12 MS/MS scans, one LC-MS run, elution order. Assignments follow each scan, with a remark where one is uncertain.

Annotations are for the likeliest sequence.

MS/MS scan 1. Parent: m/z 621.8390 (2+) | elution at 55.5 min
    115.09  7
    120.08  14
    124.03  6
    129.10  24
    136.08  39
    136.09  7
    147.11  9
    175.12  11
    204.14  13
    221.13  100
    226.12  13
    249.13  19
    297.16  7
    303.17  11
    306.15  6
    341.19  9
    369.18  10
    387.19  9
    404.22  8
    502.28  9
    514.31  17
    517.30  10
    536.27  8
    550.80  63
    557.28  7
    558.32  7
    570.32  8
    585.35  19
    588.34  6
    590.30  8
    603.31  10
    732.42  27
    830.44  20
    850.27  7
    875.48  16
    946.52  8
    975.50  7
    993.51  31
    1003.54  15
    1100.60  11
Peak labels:
175.12,y1 +R
514.31,y4 +PNK
585.35,y5 +A
732.42,y6 +F
875.48,y7 +E[+14.0157]
946.52,y8 +A
1003.54,y9 +G
502.28,y9 2+
1100.60,y10 +P
550.80,y10 2+
297.16,b4
115.09,a2
226.12,APG internal
369.18,PGAE[+14.0157] internal
120.08,Imm-F
Leading candidate: AAPGAE[+14.0157]FAPNKR - high, 90%
Intensity explained: 39% | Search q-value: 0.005

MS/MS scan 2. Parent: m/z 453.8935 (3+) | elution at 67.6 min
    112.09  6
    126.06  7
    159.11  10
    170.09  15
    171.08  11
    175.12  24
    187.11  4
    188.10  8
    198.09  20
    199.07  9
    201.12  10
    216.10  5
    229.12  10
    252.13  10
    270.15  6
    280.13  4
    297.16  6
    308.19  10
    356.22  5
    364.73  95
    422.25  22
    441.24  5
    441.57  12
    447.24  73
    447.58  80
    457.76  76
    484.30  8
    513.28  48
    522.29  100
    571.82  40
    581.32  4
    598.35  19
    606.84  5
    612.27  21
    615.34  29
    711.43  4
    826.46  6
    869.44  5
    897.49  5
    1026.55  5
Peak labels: no assignments
Leading candidate: unknown

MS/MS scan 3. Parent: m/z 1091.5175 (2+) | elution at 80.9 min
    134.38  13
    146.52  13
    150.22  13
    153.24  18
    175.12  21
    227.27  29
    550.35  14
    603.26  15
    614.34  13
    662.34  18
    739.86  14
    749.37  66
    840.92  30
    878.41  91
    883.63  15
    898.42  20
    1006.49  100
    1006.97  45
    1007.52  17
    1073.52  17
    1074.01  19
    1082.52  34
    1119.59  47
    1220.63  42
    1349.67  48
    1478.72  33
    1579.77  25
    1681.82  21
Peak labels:
175.12,y1 +R
662.34,y6
749.37,y7 +S
878.41,y8 +E
1006.49,y9 +K
1119.59,y10 +L
1220.63,y11 +T
1349.67,y12 +E
1478.72,y13 +E
739.86,y13 2+
1579.77,y14 +T
840.92,y15 2+ +T
898.42,y16 2+ +D
603.26,b6
1082.52,precursor-H2O 2+
Leading candidate: GLSEDTTEETLKESFD[-18.0106]GSVR - low, 60%; else GLSEDTTEETLKESFDGS[-18.0106]VR - very low, 20%; else GLSEDTTEETLKES[-18.0106]FDGSVR - very low, 5%
The peaks do not settle the modification site.

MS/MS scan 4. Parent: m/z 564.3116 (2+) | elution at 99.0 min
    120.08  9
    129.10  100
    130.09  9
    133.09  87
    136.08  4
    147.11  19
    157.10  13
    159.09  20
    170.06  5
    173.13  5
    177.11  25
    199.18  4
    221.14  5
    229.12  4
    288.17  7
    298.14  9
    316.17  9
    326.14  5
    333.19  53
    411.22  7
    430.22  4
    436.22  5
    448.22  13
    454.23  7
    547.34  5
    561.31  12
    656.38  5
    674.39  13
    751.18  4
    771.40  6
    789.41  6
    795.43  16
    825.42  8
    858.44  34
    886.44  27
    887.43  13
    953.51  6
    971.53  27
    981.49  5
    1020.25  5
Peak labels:
147.11,y1 +K
333.19,y2 +W
448.22,y3 +D
561.31,y4 +L
674.39,y5 +I
771.40,y6 +D[-18.0106]
858.44,y7 +S
971.53,y8 +I
157.10,b2 +GV
454.23,b5 +ISD[-18.0106]
795.43,b8 +ILD
130.09,y1-NH3
316.17,y2-NH3
430.22,y3-H2O
656.38,y5-H2O
953.51,y8-H2O
436.22,b5-H2O
129.10,a2
298.14,ISD[-18.0106] internal
411.22,ISD[-18.0106]I internal
159.09,Imm-W
Leading candidate: GVISD[-18.0106]ILDWK - moderate, 65%; else GVIS[-18.0106]DILDWK - very low, 25%
The peaks do not settle the modification site.

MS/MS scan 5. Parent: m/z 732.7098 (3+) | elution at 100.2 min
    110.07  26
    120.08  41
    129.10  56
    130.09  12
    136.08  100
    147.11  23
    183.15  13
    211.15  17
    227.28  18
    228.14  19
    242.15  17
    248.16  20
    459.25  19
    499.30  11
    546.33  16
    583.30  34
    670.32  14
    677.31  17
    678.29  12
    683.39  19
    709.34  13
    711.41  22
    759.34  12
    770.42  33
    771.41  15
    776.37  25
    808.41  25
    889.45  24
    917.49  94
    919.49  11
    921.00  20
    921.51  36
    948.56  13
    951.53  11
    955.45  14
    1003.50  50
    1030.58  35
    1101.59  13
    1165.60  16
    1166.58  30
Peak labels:
147.11,y1 +K
248.16,y2 +T
546.33,y5 +AQV
683.39,y6 +H
770.42,y7 +S
917.49,y8 +F
459.25,y8 2+
1030.58,y9 +I
776.37,b7
889.45,b8 +L
1003.50,b9 +N
129.10,y1-H2O
130.09,y1-NH3
759.34,b7-NH3
228.14,LN internal
110.07,Imm-H
120.08,Imm-F
136.08,Imm-Y
Leading candidate: KSDMNTVLNYIFSHAQVTK - very high, 99%
Intensity explained: 61% | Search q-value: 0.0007

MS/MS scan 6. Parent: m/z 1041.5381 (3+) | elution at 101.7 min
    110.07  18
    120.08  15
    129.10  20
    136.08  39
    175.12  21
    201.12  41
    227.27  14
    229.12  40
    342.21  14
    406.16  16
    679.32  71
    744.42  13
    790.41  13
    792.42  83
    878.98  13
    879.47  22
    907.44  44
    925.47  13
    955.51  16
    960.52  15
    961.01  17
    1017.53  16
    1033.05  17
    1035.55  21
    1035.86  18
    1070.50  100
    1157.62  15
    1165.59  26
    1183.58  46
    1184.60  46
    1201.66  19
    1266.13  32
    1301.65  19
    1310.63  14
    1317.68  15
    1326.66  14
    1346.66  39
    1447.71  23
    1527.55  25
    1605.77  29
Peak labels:
175.12,y1 +R
679.32,y5
792.42,y6 +I
907.44,y7 +D
1070.50,y8 +Y
1183.58,y9 +I
1346.66,y10 +Y
1447.71,y11 +T
1605.77,y13 +GT
1326.66,y22 2+
229.12,b2 +DL
342.21,b3 +L
1165.59,b20 2+
1317.68,y22-H2O 2+
879.47,b16-H2O 2+
961.01,b17-H2O 2+
1017.53,b18-H2O 2+
201.12,a2
120.08,Imm-F
136.08,Imm-Y
Leading candidate: DLLQSKRFQAQ[+0.9840]SLGTTYIYDIPEMFR at M+1 - very low, 35%; else DLLQSKRFQ[+0.9840]AQSLGTTYIYDIPEMFR at M+1 - very low, 25%; else DLLQSKRFQAQSLGTTYIYDIPEMFR at M+2 - very low, 25%
Deamidation and a 13C precursor both add about 1 Da.

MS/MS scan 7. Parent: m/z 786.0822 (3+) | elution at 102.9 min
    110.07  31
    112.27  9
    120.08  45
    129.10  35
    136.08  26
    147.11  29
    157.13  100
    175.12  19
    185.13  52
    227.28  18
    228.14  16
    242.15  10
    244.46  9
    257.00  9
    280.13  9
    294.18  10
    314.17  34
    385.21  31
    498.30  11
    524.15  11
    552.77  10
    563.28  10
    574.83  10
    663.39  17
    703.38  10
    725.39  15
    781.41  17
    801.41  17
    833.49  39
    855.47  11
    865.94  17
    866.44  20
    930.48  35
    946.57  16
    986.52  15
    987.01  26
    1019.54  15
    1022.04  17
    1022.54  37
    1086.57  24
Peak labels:
147.11,y1 +K
294.18,y2 +F
663.39,y5 +LQQ
833.49,y7 +AV
946.57,y8 +L
801.41,y14 2+
865.94,y15 2+ +E
986.52,y17 2+ +LK
1022.04,y18 2+ +A
1086.57,y19 2+ +E
185.13,b2 +AI
314.17,b3 +E
385.21,b4 +A
498.30,b5 +L
129.10,y1-H2O
157.13,a2
242.15,LQ internal
120.08,Imm-F
866.44,y15 2+ 13C
987.01,y17 2+ 13C
1022.54,y18 2+ 13C
Leading candidate: AIEALKEFNEDGALAVLQQFK with a sodium ion in place of a proton (+21.982 Da); the site is not settled - high, 90%

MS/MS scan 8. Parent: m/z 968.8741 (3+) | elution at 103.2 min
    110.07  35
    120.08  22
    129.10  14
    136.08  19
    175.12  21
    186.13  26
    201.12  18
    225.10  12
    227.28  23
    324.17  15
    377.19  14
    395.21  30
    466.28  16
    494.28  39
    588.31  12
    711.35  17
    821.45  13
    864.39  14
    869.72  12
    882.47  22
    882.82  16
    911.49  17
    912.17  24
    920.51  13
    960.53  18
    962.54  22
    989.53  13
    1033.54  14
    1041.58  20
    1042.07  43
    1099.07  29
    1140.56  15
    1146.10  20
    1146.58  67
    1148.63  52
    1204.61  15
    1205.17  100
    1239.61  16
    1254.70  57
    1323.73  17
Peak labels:
175.12,y1 +R
920.51,y15 2+
1041.58,y17 2+ +EI
1099.07,y18 2+ +D
1148.63,y19 2+ +V
1205.17,y20 2+ +I
1254.70,y21 2+ +V
395.21,b4
494.28,b5 +V
821.45,b8 +IVD
911.49,y15-H2O 2+
377.19,b4-H2O
962.54,precursor-NH3 3+
201.12,IS internal
324.17,SHV internal
110.07,Imm-H
120.08,Imm-F
1042.07,y17 2+ 13C
Leading candidate: GISHVIVDEIHERDINTDFLLVVLR at M+2 - high, 90%
Intensity explained: 57% | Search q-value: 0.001

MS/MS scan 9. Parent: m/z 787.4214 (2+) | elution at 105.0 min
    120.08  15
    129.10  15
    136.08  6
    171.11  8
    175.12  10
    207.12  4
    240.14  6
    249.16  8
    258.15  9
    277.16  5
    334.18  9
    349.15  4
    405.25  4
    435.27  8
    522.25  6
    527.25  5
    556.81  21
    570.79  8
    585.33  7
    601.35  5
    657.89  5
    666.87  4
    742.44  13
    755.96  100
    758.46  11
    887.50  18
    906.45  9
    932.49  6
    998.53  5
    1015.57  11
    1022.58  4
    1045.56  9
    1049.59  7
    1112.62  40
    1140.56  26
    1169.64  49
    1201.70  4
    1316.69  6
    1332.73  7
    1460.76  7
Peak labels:
175.12,y1 +R
435.27,y3 +FL
758.46,y6 +D[-18.0106]LL
887.50,y7 +E
1015.57,y8 +Q
1112.62,y9 +P
556.81,y9 2+
1169.64,y10 +G
585.33,y10 2+
1316.69,y11 +F
1460.76,y13 +GS
171.11,b2 +IG
258.15,b3 +S
998.53,y8-NH3
240.14,b3-H2O
349.15,GSFG internal
120.08,Imm-F
Leading candidate: IGSFGPQED[-18.0106]LLFLR - high, 85%
Intensity explained: 47% | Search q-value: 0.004

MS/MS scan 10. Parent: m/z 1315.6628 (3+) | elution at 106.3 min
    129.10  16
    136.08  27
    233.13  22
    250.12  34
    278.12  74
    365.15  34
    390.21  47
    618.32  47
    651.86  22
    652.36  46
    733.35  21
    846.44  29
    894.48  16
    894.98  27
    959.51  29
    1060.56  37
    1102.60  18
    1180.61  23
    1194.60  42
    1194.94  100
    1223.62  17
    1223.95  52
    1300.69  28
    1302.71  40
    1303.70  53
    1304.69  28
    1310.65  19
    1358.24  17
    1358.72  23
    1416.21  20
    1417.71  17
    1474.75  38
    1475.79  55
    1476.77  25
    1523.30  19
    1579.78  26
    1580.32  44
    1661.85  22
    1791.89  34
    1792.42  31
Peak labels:
390.21,y3 +NTR
618.32,y5 +ID
733.35,y6 +D
846.44,y7 +L
959.51,y8 +L
1060.56,y9 +T
1302.71,y11 +NK
651.86,y11 2+
1417.71,y12 +N[+0.9840]
1474.75,y13 +G
894.48,y16 2+ +LTV
278.12,b2 +NY
365.15,b3 +S
250.12,a2
136.08,Imm-Y
894.98,y16 2+ 13C
Leading candidate: NYSPYYNTIDDLKDQIVDLTVGN[+0.9840]NKTLLDIDNTR - high, 85%
Intensity explained: 41%

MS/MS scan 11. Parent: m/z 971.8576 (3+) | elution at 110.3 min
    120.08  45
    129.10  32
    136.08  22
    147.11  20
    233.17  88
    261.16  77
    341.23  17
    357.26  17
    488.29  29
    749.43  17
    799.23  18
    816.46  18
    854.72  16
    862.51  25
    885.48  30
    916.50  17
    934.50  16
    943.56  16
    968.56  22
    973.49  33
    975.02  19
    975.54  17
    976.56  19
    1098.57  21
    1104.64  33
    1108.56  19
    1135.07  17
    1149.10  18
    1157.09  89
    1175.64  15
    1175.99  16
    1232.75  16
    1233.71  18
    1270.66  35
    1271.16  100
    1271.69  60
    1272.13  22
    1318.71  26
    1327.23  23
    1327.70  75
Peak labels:
147.11,y1 +K
357.26,y3 +PL
749.43,y7
862.51,y8 +L
1104.64,y10 +EL
1232.75,y11 +K
1108.56,y19 2+
1157.09,y20 2+ +P
1270.66,y23 2+ +GGL
1327.23,y24 2+ +I
261.16,b2 +LF
488.29,b5 +IGG
975.54,b9
1327.70,b24 2+
129.10,y1-H2O
1318.71,y24-NH3 2+
233.17,a2
120.08,Imm-F
136.08,Imm-Y
1271.16,y23 2+ 13C
Leading candidate: LFIGGLPNYLNDDQVKELLTSFGPLK with a sodium ion in place of a proton (+21.982 Da) (unlocalised) - high, 90%

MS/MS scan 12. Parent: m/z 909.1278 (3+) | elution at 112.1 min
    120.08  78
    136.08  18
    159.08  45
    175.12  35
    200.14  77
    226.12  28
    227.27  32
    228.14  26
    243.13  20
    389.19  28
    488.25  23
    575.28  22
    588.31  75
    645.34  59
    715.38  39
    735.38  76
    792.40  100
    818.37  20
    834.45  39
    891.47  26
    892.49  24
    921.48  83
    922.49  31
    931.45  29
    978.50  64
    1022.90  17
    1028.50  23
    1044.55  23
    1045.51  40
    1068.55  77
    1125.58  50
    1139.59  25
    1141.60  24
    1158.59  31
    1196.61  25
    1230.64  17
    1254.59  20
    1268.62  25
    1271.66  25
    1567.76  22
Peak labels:
175.12,y1 +R
588.31,y5
735.38,y6 +F
834.45,y7 +V
921.48,y8 +S
1068.55,y9 +F
1139.59,y10 +A
1268.62,y11 +E
1567.76,y13 +LE[+57.0215]
228.14,b2 +NL
715.38,b6
1045.51,b9 +SNE
1158.59,b10 +L
1271.66,b11 +L
200.14,a2
226.12,PQ internal
243.13,EL internal
389.19,PQY internal
488.25,PQYV internal
575.28,PQYVS internal
120.08,Imm-F
136.08,Imm-Y
Leading candidate: NLPQYVSNELLE[+57.0215]EAFSVFGQVER - low, 60%; else NLPQYVSNELLEEAFSVFGQVE[+57.0215]R - very low, 10%; else NLPQYVSNELLEE[+57.0215]AFSVFGQVER - very low, 5%
The peaks do not settle the modification site.

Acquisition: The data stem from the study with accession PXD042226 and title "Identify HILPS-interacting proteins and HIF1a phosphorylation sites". The sample was obtained from Homo sapiens. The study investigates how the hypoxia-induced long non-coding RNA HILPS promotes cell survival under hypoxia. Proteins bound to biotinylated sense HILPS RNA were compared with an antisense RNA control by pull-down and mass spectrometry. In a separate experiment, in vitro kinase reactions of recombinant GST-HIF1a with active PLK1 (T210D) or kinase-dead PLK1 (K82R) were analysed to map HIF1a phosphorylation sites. Biotinylated RNA pull-downs run on SDS-PAGE, whole-lane gel slices excised; kinase reactions (PLK1, GST-HIF1a, cold ATP, 30°C 1 h) run on SDS-PAGE, GST-HIF1a bands excised; in-gel digestion, LC-MS/MS on Q Exactive. Digestion of the proteins employed trypsin. Which instrument and fragmentation? Q Exactive and HCD.